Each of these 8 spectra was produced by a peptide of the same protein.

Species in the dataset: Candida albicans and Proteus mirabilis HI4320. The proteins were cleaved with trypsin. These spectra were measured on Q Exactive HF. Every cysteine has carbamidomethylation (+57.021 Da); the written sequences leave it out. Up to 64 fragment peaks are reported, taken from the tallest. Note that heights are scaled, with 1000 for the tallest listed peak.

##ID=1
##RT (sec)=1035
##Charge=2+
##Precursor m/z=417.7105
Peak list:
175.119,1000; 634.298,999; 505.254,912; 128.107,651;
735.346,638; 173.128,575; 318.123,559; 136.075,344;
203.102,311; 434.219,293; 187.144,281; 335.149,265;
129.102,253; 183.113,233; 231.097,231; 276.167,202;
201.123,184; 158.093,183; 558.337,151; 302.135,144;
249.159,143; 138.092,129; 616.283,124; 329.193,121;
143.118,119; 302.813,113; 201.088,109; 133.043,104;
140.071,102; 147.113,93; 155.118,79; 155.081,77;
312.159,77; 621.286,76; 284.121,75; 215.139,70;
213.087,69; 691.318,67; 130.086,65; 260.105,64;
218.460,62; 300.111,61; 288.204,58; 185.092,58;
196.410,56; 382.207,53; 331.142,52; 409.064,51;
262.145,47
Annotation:
ion	m/z
y1	175.119
y5	634.298
y4	505.254
y6	735.346
a2	173.128
y2-17	318.123
int. TE-28	203.102
y3	434.219
y2	335.149
b2-18	183.113
int. TE	231.097
b2	201.123
y1-17	158.093
int. TEA	302.135
y5-18	616.283
int. EA	201.088
imm(C(cam))	133.043
b3-18	312.159
int. TE-18	213.087
int. VC	260.105
int. AVC	331.142
Best candidate: VTEAVCR
Estimated probability: 99%
Lower-ranked matches: none in contention

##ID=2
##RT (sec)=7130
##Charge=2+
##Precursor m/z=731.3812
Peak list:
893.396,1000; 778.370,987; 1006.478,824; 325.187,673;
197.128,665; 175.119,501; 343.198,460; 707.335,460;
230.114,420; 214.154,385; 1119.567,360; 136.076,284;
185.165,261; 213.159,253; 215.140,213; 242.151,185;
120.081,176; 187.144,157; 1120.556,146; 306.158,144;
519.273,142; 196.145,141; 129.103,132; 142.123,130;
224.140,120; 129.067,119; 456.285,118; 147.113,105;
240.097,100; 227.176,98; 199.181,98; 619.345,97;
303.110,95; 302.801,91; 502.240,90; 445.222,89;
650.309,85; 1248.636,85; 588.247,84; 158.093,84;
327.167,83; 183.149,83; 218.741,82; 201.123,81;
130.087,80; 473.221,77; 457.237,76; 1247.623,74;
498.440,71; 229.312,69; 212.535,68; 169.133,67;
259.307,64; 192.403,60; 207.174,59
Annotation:
ion	m/z
y8	893.396
y7	778.370
y9	1006.478
b3-18	325.187
b2-18	197.128
y1	175.119
b3	343.198
y6	707.335
int. TQ	230.114
int. QL-28	214.154
y10	1119.567
b2	215.140
int. QL	242.151
a2	187.144
y2	306.158
y4	519.273
int. AG	129.067
b4	456.285
int. LL	227.176
int. LL-28	199.181
int. GMN	303.110
y4-17	502.240
y5	650.309
y11 iso1	1248.636
y1-17	158.093
y11	1247.623
Best candidate: LTQLLDAGMNVMR
Estimated probability: 99%
Lower-ranked matches: none in contention

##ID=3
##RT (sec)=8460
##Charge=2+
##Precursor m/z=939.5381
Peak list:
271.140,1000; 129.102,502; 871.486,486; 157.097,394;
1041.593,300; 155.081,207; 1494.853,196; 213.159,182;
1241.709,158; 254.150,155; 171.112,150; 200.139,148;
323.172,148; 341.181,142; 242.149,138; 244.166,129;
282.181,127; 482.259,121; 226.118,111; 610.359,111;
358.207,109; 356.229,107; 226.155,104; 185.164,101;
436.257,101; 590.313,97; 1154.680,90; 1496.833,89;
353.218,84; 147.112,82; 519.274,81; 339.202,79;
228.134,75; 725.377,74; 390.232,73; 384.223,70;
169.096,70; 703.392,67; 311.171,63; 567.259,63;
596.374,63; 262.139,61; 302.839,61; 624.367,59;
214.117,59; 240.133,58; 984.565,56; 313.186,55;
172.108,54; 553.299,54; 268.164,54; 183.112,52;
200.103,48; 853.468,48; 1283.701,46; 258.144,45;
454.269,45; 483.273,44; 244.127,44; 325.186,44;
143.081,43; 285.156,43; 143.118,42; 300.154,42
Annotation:
ion	m/z
b3	271.140
a2	129.102
y8	871.486
b2	157.097
y10	1041.593
int. PG	155.081
y15	1494.853
y12	1241.709
int. PGV	254.150
int. IG	171.112
int. NL-28	200.139
int. PGVS	341.181
int. LPA	282.181
int. PALAE	482.259
a4	356.229
y5	590.313
y11	1154.680
int. PALA	353.218
y1	147.112
y4	519.274
int. GLPA	339.202
int. NL	228.134
y3	390.232
b4	384.223
int. PA	169.096
y6	703.392
y2	262.139
int. VN	214.117
int. EK-18	240.133
y9	984.565
int. LPG	268.164
y8-18	853.468
int. EK	258.144
y2-18	244.127
int. NLP	325.186
int. IG-28	143.118
Best candidate: GVNLPGVSIGLPALAEKDK
Estimated probability: 99%
Lower-ranked matches: none in contention

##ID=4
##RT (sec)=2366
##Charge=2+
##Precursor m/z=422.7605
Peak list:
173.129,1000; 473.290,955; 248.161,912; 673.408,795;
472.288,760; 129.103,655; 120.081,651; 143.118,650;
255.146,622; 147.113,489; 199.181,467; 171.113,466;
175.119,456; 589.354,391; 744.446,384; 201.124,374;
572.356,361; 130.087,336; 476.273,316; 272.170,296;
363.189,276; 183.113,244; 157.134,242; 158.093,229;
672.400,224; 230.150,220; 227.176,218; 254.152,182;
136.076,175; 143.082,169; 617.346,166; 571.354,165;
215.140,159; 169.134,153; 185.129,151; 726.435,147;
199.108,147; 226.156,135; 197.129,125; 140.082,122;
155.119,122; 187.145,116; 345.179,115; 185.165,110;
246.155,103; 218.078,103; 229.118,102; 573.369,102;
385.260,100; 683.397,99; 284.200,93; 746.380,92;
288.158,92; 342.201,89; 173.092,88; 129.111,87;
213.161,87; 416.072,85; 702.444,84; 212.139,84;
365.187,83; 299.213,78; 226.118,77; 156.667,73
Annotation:
ion	m/z
y2	248.161
y1-18	129.103
y1	147.113
y5	589.354
y1-17	130.087
y4	476.273
y3	363.189
y2-18	230.150
b2	143.082
y3-18	345.179
int. LLD	342.201
y6	702.444
Best candidate: AAILLDTK
Estimated probability: 99%
Lower-ranked matches: none in contention

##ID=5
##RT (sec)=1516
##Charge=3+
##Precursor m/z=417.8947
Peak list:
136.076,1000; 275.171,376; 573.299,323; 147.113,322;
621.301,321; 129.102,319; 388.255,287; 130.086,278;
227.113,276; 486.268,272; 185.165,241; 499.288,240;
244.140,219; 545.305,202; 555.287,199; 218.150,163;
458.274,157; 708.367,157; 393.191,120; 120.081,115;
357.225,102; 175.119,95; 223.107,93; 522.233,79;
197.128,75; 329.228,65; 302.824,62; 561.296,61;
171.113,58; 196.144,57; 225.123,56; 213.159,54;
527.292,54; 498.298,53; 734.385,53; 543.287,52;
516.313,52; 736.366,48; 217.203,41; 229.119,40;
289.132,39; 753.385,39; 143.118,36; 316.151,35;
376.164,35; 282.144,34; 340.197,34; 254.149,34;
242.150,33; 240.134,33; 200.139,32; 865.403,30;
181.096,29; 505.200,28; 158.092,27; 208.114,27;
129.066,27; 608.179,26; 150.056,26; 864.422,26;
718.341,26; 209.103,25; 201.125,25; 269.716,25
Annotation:
ion	m/z
imm(Y)	136.076
y3	275.171
b5	573.299
y1	147.113
y1-18	129.102
y4	388.255
y1-17	130.086
b2-17	227.113
b4	486.268
y5-17	499.288
b2	244.140
a5	545.305
b5-18	555.287
y2	218.150
a4	458.274
a6	708.367
b3	357.225
a3	329.228
int. LG	171.113
y5	516.313
b6	736.366
int. LG-28	143.118
int. QL	242.150
y2-18	200.139
int. GA	129.066
b7	864.422
y2-17	201.125
Best candidate: SRLESYQLGAK
Estimated probability: 99%
Lower-ranked matches: none in contention

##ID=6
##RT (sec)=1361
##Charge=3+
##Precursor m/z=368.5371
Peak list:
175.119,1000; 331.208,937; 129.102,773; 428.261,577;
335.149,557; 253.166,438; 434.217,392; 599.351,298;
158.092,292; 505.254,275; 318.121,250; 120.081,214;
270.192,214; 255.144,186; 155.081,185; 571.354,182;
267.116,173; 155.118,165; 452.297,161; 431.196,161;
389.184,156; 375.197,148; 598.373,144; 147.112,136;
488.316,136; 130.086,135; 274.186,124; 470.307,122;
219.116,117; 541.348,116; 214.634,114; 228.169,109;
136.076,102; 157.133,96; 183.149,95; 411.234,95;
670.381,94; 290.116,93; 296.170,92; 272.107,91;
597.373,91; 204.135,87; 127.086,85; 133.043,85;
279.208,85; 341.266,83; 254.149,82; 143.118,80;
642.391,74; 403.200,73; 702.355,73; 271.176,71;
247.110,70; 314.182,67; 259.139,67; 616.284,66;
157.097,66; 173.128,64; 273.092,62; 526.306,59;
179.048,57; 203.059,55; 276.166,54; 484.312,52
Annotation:
ion	m/z
y1	175.119
y2	335.149
b2-17	253.166
y3	434.217
b5	599.351
y1-17	158.092
y4	505.254
y2-17	318.121
b2	270.192
a5	571.354
b4-18	452.297
b4	470.307
b6	670.381
b2-17^2	127.086
imm(C(cam))	133.043
a3	341.266
a6	642.391
y5-18	616.284
Best candidate: LRVTEAVCR
Estimated probability: 99%
Lower-ranked matches: none in contention

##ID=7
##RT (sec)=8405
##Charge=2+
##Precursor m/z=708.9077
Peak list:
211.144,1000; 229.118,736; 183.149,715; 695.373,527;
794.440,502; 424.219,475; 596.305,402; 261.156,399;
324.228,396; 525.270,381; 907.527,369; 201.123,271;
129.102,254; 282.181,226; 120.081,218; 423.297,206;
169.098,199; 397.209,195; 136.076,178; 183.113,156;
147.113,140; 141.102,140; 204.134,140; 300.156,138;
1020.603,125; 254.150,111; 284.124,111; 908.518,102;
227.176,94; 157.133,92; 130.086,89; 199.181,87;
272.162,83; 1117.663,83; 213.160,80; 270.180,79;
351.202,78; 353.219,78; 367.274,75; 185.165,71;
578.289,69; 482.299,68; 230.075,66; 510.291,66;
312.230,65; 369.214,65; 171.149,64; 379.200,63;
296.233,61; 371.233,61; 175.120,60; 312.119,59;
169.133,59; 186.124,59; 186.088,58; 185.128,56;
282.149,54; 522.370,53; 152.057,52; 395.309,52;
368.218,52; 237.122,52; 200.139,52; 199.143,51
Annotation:
ion	m/z
int. PL	211.144
b2	229.118
int. PL-28	183.149
y7	695.373
y8	794.440
y4	424.219
y6	596.305
y3	261.156
int. PLI	324.228
y5	525.270
y9	907.527
a2	201.123
y1-18	129.102
int. APL	282.181
int. PLIV	423.297
int. AP	169.098
b4	397.209
imm(Y)	136.076
y1	147.113
int. AP-28	141.102
y2	204.134
b3	300.156
y10	1020.603
int. DAP	284.124
int. LI	227.176
y1-17	130.086
int. LI-28	199.181
a3	272.162
y11	1117.663
int. IV	213.160
int. VVA	270.180
int. IV-28	185.165
y6-18	578.289
a5	482.299
b5	510.291
int. IVV	312.230
a4	369.214
int. VV-28	171.149
b4-18	379.200
y2-18	186.124
int. VV	199.143
Best candidate: LDAPLIVVATYGGK
Estimated probability: 99%
Lower-ranked matches: none in contention

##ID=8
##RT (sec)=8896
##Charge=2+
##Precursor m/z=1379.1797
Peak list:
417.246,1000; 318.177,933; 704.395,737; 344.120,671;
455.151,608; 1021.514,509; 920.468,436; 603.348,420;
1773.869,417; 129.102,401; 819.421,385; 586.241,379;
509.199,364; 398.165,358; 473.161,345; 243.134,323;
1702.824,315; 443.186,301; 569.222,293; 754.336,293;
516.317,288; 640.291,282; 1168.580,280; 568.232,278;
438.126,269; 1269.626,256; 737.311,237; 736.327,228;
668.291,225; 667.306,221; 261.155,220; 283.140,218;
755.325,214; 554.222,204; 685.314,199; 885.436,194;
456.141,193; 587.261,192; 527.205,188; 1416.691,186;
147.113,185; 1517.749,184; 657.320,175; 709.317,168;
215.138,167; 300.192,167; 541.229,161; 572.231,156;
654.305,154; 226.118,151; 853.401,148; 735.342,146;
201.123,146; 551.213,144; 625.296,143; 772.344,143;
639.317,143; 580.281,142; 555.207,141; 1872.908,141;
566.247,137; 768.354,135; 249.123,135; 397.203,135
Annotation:
ion	m/z
y4	417.246
y3	318.177
y7	704.395
int. GGND	344.120
y10	1021.514
y9	920.468
y6	603.348
y17	1773.869
y1-18	129.102
y8	819.421
b6	586.241
b2	243.134
y16	1702.824
b6-17	569.222
b8-18	754.336
y5	516.317
y11	1168.580
b6-18	568.232
y12	1269.626
b7-17	668.291
b7-18	667.306
y2	261.155
b8-17	755.325
b7	685.314
b9	885.436
y13	1416.691
y1	147.113
y14	1517.749
a7	657.320
a2	215.138
int. VSL	300.192
int. SL	201.123
b8	772.344
y18	1872.908
int. TF	249.123
Best candidate: LEGGNDVSLVAGQTFTFTTDTSVVGNK
Estimated probability: 99%
Lower-ranked matches: none in contention

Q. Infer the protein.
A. Pyruvate kinase (pykF, B4EWN5, Proteus mirabilis).

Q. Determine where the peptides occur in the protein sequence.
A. LTQLLDAGMNVMR (20-32), AAILLDTK (61-68), LEGGNDVSLVAGQTFTFTTDTSVVGNK (77-103), GVNLPGVSIGLPALAEKDK (157-175), SRLESYQLGAK (341-351), LRVTEAVCR (352-360), VTEAVCR (354-360), LDAPLIVVATYGGK (369-382).

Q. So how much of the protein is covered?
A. Coverage by residue: 101 of 470 (21%).